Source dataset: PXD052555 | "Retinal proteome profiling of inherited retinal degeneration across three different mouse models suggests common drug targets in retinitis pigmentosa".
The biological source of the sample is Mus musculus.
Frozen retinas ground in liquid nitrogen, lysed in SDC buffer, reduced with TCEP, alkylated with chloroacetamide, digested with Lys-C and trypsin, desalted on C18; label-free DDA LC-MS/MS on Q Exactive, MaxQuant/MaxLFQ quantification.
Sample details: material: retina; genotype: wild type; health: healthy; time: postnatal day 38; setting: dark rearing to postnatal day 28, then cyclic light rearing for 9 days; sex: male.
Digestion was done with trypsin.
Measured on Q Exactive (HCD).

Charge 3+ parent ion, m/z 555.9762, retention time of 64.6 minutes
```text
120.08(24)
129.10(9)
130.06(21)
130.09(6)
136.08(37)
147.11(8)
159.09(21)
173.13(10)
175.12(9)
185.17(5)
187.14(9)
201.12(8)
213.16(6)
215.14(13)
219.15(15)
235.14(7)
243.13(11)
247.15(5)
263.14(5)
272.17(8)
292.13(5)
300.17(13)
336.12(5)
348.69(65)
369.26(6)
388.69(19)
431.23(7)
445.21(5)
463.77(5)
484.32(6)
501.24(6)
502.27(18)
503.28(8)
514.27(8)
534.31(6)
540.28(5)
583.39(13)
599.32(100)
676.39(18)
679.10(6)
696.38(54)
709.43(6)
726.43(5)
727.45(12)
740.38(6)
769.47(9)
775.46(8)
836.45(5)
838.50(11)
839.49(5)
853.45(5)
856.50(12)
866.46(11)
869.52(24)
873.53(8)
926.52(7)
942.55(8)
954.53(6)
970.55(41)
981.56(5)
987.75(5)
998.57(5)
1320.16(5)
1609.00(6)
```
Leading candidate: IVRITWSNPPAQGAR
Conf.: confident, 99%
Modifications: none
Calculated mass: 1664.9111 Da
Share of listed intensity explained: 51%
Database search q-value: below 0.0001
Source protein: Aspartate aminotransferase, cytoplasmic (Got1, P05201)
Precursor neutral mass: 1664.907 Da
Marked peaks: 159.09 [imm. W]; 175.12 [y1+]; 185.17 [a2+]; 187.14 [int(IT-CO)]; 213.16 [b2+]; 215.14 [int(IT)]; 300.17 [y6++]; 348.69 [y7++]; 369.26 [b3+]; 431.23 [y4+]; 502.27 [y5+]; 534.31 [b9++]; 583.39 [b5+]; 599.32 [y6+]; 696.38 [y7+]; 769.47 [b6+]; 838.50 [b7-H2O+]; 856.50 [b7+]; 942.55 [a8+]; 970.55 [b8+]